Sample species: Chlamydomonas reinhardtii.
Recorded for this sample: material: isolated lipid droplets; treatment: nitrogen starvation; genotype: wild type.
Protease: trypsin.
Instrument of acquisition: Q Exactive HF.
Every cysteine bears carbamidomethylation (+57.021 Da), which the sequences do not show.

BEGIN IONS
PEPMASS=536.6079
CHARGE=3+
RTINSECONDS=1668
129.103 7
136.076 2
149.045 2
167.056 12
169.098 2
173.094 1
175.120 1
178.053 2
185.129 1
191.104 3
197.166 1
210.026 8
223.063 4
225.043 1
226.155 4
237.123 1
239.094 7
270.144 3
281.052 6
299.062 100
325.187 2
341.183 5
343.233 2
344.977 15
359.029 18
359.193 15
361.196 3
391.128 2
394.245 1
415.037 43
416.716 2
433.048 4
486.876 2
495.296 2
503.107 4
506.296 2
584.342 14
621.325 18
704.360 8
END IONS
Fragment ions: {"621.325": "b5", "359.193": "y4", "584.342": "y6", "704.360": "b6-CH4SO", "341.183": "y4-H2O", "191.104": "y2", "343.233": "b3", "506.296": "b4", "136.076": "imm(Y)", "173.094": "y2-H2O"}
Peptide: KITYDM[+15.9949]QQPKPATA (prob. 90%)
Modified residues: oxidation on M6; Formula: C70H114N18O23S; Share of listed intensity explained: 21%; Cleavages seen: 6 of 13; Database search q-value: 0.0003; Protein match: Mitochondrial pyruvate carrier (CHLRE_10g433400v5, A0A2K3DA07); Species: Chlamydomonas reinhardtii; Precursor neutral mass: 1606.802 Da; Stretches of unproven order: K1-T3, M6-Q8, P9-K10, P11-A12, T13-A14